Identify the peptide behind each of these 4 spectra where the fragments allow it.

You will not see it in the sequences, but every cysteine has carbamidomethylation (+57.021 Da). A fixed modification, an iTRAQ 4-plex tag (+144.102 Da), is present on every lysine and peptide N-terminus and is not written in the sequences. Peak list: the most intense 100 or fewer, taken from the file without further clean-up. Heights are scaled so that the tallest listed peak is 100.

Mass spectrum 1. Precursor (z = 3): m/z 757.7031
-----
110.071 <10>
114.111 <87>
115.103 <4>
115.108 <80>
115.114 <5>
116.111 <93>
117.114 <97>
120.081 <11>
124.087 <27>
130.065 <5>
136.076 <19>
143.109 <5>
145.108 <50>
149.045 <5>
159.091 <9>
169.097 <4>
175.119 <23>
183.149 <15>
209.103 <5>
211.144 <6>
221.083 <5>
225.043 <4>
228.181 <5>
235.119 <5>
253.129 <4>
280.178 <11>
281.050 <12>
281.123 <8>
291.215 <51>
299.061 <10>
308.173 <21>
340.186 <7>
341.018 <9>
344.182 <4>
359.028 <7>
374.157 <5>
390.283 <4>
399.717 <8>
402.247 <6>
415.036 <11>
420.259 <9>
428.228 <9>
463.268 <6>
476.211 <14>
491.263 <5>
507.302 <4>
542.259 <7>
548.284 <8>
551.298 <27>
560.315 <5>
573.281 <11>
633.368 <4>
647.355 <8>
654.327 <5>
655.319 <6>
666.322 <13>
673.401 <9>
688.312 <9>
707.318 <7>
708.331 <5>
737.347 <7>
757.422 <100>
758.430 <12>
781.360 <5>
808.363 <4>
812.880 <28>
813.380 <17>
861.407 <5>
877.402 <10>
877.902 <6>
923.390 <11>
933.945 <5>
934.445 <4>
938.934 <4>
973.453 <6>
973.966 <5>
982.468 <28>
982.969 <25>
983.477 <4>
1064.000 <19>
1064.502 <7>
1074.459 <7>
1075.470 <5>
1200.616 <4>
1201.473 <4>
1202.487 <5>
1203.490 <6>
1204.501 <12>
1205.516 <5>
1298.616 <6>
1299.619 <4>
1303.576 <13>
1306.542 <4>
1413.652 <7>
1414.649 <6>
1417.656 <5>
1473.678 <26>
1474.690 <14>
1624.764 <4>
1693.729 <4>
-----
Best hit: YPIEHGIITNWDDMEK with a sodium ion in place of a proton (+21.982 Da); the site is not settled
Match confidence: 90%
Also possible: nothing close
What each peak is:
mz,ion
110.071,H immonium
114.111,tag reporter
115.103,tag reporter
115.108,tag reporter
115.114,tag reporter
116.111,tag reporter
117.114,tag reporter
136.076,Y immonium
145.108,intact tag
159.091,W immonium
280.178,a_1
291.215,y_1
308.173,b_1
340.186,internal PIE
402.247,y_2-H2O
420.259,y_2
551.298,y_3
647.355,b_4
655.319,y_15 3+
666.322,y_4
707.318,y_10-NH3 2+
812.880,y_12 2+
813.380,y_12 2+ isotope
877.402,y_13 2+
877.902,y_13 2+ isotope
933.945,y_14 2+
934.445,y_14 2+ isotope
982.468,y_15 2+
982.969,y_15 2+ isotope
983.477,y_15 2+ 2nd isotope
1204.501,y_8
1413.652,y_10-NH3
1414.649,y_10-NH3 isotope
1624.764,y_12

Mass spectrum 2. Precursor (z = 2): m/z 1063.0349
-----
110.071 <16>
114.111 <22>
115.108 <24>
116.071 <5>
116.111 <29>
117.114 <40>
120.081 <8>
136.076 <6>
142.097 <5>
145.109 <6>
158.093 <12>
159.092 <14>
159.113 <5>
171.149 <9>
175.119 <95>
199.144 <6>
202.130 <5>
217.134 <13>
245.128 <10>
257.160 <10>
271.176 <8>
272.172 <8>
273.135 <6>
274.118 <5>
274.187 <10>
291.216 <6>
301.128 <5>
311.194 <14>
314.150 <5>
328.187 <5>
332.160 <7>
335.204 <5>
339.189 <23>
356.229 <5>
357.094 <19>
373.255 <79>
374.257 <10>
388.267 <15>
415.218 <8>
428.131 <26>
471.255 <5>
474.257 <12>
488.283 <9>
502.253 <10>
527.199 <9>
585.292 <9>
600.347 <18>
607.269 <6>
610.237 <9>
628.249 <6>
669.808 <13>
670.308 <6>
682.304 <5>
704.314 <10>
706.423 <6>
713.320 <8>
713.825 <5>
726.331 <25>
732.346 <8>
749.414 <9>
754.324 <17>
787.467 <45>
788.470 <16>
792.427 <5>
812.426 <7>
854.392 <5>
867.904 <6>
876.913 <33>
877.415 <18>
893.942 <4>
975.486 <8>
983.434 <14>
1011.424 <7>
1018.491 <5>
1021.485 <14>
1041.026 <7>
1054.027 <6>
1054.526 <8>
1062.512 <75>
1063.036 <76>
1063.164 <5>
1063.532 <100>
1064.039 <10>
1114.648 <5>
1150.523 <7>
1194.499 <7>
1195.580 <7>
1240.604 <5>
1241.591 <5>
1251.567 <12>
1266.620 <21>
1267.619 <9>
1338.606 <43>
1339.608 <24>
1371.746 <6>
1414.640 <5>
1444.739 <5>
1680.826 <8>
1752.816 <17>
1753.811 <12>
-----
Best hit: GHYTEGAELVDSVLDVVR and a sodium ion in place of a proton (+21.982 Da), position not fixed by the fragments
Match confidence: 90%
Also possible: nothing close
What each peak is:
mz,ion
110.071,H immonium
114.111,tag reporter
115.108,tag reporter
116.111,tag reporter
117.114,tag reporter
136.076,Y immonium
145.109,intact tag
158.093,y_1-NH3
171.149,internal VV-CO
175.119,y_1
199.144,internal VV
202.130,b_1
257.160,y_2-NH3
273.135,internal HY-CO
274.187,y_2
301.128,internal HY
311.194,a_2
328.187,internal LVD
339.189,b_2
356.229,y_3-NH3
373.255,y_3
374.257,y_3 isotope
415.218,internal LVDS
471.255,y_4-NH3
474.257,a_3
488.283,y_4
502.253,b_3
585.292,b_4-H2O
669.808,b_11 2+
670.308,b_11 2+ isotope
704.314,b_12-H2O 2+
713.320,b_12 2+
713.825,b_12 2+ isotope
726.331,a_5
754.324,b_5
787.467,y_7
788.470,y_7 isotope
867.904,b_15-H2O 2+
876.913,b_15 2+
877.415,b_15 2+ isotope
893.942,y_16 2+
983.434,a_8
1011.424,b_8
1054.027,p-H2O 2+
1054.526,p-H2O 2+ isotope
1063.036,p 2+
1063.532,p 2+ isotope
1064.039,p 2+ 2nd isotope
1114.648,y_10
1338.606,b_11
1339.608,b_11 isotope
1371.746,y_13
1752.816,b_15
1753.811,b_15 isotope

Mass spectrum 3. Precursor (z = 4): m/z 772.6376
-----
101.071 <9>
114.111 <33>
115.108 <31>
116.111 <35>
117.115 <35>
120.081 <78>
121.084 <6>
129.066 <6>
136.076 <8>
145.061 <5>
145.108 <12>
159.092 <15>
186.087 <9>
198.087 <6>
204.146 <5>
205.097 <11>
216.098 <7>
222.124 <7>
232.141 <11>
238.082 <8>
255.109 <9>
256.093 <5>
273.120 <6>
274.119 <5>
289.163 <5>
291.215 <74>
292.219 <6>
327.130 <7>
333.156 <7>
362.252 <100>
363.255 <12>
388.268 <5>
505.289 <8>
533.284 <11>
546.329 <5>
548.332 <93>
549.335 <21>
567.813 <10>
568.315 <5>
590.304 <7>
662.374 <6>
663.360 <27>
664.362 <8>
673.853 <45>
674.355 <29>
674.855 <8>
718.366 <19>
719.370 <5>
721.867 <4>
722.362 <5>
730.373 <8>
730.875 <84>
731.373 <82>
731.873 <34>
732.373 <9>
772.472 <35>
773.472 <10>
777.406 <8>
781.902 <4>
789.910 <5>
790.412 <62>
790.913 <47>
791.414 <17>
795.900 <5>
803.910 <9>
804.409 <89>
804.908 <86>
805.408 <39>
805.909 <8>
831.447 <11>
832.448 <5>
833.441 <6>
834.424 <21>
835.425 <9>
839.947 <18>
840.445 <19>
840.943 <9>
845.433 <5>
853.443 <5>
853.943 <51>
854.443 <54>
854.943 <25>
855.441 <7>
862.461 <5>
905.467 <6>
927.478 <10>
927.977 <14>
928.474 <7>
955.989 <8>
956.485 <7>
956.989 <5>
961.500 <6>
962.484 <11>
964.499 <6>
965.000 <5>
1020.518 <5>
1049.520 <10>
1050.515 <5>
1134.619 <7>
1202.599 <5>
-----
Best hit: SGPFGQIFRPDNFVFGQSGAGNN[Deamidated]WAK
Match confidence: 65%
Also possible: SGPFGQIFRPDNFVFGQSGAGN[Deamidated]NWAK [35%]
What each peak is, taking the likeliest candidate:
mz,ion
101.071,Q immonium
114.111,tag reporter
115.108,tag reporter
116.111,tag reporter
117.115,tag reporter
120.081,F immonium
121.084,F immonium isotope
129.066,internal GA
145.061,internal SG
145.108,intact tag
159.092,W immonium
186.087,internal GQ
198.087,internal QS-H2O
204.146,a_1
205.097,internal FG
216.098,internal QS
232.141,b_1
255.109,internal GQS-H2O
273.120,internal GQS
289.163,b_2
291.215,y_1
292.219,y_1 isotope
327.130,internal PDN
333.156,internal FGQ
362.252,y_2
363.255,y_2 isotope
505.289,a_4
533.284,b_4
548.332,y_3
549.335,y_3 isotope
567.813,b_9 2+
568.315,b_9 2+ isotope
590.304,b_5
663.360,y_4
664.362,y_4 isotope
673.853,b_11 2+
674.355,b_11 2+ isotope
674.855,b_11 2+ 2nd isotope
718.366,b_6
719.370,b_6 isotope
721.867,b_12-H2O 2+
722.362,b_12-NH3 2+
730.875,b_12 2+
731.373,b_12 2+ isotope
731.873,b_12 2+ 2nd isotope
732.373,b_12 2+ 3rd isotope
777.406,y_5
795.900,b_13-NH3 2+
804.409,b_13 2+
804.908,b_13 2+ isotope
805.408,b_13 2+ 2nd isotope
805.909,b_13 2+ 3rd isotope
831.447,b_7
832.448,b_7 isotope
834.424,y_6
835.425,y_6 isotope
845.433,b_14-NH3 2+
853.943,b_14 2+
854.443,b_14 2+ isotope
854.943,b_14 2+ 2nd isotope
855.441,b_14 2+ 3rd isotope
905.467,y_7
927.478,b_15 2+
927.977,b_15 2+ isotope
928.474,b_15 2+ 2nd isotope
955.989,b_16 2+
956.485,b_16 2+ isotope
956.989,b_16 2+ 2nd isotope
961.500,b_8-NH3
962.484,y_8
1049.520,y_9
1050.515,y_9 isotope
1134.619,b_9

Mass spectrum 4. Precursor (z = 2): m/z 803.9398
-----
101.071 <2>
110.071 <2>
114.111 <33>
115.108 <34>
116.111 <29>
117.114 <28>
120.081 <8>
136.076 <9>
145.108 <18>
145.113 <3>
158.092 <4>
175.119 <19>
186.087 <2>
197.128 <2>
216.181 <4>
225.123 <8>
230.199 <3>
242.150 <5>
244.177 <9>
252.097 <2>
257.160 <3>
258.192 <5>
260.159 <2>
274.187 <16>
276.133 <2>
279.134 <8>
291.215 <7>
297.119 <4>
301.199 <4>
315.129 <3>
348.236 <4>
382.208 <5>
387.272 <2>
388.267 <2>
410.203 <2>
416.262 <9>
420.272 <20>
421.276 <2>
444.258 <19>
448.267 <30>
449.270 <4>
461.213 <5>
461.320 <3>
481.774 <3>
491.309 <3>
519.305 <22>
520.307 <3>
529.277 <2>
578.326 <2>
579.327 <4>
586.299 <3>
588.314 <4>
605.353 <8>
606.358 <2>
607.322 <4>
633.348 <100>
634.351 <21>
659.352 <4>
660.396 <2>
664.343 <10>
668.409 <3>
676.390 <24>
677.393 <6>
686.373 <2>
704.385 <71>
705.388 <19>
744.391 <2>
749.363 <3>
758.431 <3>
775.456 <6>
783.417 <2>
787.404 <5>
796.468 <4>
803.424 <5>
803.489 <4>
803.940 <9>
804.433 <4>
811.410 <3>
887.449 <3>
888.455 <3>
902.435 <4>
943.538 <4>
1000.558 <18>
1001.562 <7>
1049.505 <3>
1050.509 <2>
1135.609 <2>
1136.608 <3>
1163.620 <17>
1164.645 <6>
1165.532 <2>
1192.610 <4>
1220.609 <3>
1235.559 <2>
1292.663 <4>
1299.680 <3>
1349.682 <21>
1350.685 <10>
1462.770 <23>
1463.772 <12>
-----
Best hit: LGEYGFQN[Ammonia-loss]AILVR
Match confidence: 30%
Also possible: LGEYGFQN[Ammonia-loss]ALIVR [30%]; LGEYGFQ[Ammonia-loss]NAILVR [10%]; another sequence or form [30%]
What each peak is, taking the likeliest candidate:
mz,ion
101.071,Q immonium
114.111,tag reporter
115.108,tag reporter
116.111,tag reporter
117.114,tag reporter
120.081,F immonium
136.076,Y immonium
145.108,intact tag
158.092,y_1-NH3
175.119,y_1
230.199,a_1
257.160,y_2-NH3
258.192,b_1
274.187,y_2
297.119,internal QN[Ammonia-loss]A
387.272,y_3
410.203,internal QN[Ammonia-loss]AI
416.262,a_3
444.258,b_3
579.327,a_4
607.322,b_4
664.343,b_5
668.409,y_6
783.417,a_6
796.468,y_7
803.940,p 2+
811.410,b_6
943.538,y_8
1000.558,y_9
1001.562,y_9 isotope
1163.620,y_10
1192.610,a_10
1220.609,b_10
1292.663,y_11
1349.682,y_12
1350.685,y_12 isotope

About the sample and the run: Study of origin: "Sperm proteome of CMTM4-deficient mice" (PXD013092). The sample derives from Mus musculus. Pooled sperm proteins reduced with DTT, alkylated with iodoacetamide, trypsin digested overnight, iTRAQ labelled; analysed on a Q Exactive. Cleaved with trypsin. Acquisition instrument: Q Exactive.